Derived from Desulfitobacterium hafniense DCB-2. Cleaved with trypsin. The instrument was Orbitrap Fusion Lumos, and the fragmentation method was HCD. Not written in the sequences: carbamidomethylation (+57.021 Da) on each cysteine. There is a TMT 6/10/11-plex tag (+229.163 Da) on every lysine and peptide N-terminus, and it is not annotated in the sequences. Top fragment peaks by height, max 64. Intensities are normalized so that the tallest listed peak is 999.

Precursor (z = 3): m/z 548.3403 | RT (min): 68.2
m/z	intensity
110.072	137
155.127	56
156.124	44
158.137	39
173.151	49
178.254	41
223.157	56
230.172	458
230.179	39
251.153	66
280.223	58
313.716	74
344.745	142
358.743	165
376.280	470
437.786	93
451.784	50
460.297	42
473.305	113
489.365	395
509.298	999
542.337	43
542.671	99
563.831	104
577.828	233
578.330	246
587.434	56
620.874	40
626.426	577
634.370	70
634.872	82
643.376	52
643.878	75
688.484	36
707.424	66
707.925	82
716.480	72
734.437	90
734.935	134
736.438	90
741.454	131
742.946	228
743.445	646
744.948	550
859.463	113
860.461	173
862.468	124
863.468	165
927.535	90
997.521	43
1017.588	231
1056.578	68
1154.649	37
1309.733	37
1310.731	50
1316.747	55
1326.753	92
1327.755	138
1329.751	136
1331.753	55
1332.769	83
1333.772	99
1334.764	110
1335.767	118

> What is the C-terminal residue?
K, lysine.

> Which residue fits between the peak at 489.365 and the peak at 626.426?
The gap amounts to 137.061; the matching residue is histidine (H) at residue mass 137.059.

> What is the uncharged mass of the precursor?
Subtract 1.00728 from the m/z and multiply the result by 3: 1641.999 Da.

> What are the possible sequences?
KEWDHLK (confident, 99%)

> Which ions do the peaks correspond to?
immonium H: 110.072
internal-HL-CO: 223.157
tag ion: 230.172
internal-HL: 251.153
y3++: 313.716
b2++: 358.743
y1: 376.280
b3++: 451.784
y2: 489.365
b4++: 509.298
parent-H2O+++: 542.337
b5++: 577.828
b5++ isotope: 578.330
b1: 587.434
y3: 626.426
b6++: 634.370
b6++ isotope: 634.872
a2: 688.484
b2: 716.480
y4: 741.454
y5: 927.535
b4: 1017.588
y6: 1056.578
b5: 1154.649

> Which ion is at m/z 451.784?
m/z 451.784 is assigned as b3++, that is, the first 3 residues (KEW), charge 2+.

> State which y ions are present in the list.
y1, y2, y3, y4, y5 and y6.

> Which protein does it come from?
Proton-translocating NADH-quinone oxidoreductase, chain M (Dhaf_3742, B8FRJ8), residues 457 to 463.